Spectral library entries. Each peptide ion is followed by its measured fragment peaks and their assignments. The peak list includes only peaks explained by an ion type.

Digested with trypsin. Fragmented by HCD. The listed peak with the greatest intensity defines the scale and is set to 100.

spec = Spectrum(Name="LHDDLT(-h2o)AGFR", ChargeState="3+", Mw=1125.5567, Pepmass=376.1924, mass_to_charge=[110.072, 112.088, 120.081, 155.082, 158.093, 175.120, 177.103, 205.098, 223.156, 251.151, 253.094, 305.161, 322.188, 338.500, 362.184, 368.121, 379.210, 450.249, 453.209, 481.206, 498.234, 507.247, 533.287, 566.298, 594.295, 646.370, 761.395, 858.418, 876.428], abundance=[100, 4, 35, 5, 9, 31, 12, 5, 7, 22, 19, 4, 12, 18, 4, 27, 60, 12, 4, 29, 3, 10, 5, 4, 4, 19, 17, 3, 19], annotation=["immonium H", "immonium R-NH3", "immonium F", "int(T(-h2o)A)", "y1-NH3", "y1", "int(GF-CO)", "int(GF)", "a2", "b2", "int(HD)", "y2-NH3", "y2", "y9^3", "y3-NH3", "int(HDD)", "y3", "y4", "a4", "b4", "y9-H2O^2", "y9^2", "y5", "a5", "b5", "y6", "y7", "y8-H2O", "y8"])
Certainty: good